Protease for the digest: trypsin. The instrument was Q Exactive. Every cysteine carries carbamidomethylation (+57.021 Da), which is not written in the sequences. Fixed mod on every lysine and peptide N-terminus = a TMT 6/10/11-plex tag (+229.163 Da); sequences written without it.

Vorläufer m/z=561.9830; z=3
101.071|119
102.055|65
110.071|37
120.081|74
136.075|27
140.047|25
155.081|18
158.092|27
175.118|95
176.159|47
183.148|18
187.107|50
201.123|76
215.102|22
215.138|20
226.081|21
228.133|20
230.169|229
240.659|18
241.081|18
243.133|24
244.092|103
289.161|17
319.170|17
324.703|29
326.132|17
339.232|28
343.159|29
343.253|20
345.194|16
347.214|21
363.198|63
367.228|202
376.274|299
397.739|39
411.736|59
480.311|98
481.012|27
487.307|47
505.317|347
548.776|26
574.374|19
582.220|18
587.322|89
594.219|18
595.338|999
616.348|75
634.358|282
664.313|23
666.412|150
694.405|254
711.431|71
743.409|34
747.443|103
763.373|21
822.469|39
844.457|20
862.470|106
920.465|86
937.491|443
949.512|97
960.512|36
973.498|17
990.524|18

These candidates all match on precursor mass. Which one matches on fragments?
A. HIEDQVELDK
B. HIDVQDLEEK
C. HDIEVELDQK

B

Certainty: 99%
Peak assignments: [(101.071, "immonium Q"), (102.055, "immonium E"), (110.071, "immonium H"), (187.107, "internal DV-CO"), (215.102, "internal DV"), (215.138, "internal LE-CO"), (228.133, "internal VQ"), (230.169, "cleaved tag"), (240.659, "b2++"), (243.133, "internal LE"), (244.092, "internal QD"), (339.232, "a1+"), (343.159, "internal DVQ"), (367.228, "b1+"), (376.274, "y1+"), (411.736, "b5++"), (480.311, "b2+"), (487.307, "y2-H2O+"), (505.317, "y2+"), (595.338, "b3+"), (616.348, "y3-H2O+"), (634.358, "y3+"), (666.412, "a4+"), (694.405, "b4+"), (747.443, "y4+"), (822.469, "b5+"), (844.457, "y5-H2O+"), (862.470, "y5+"), (920.465, "b6-NH3+"), (937.491, "b6+"), (973.498, "y6-NH3+"), (990.524, "y6+")]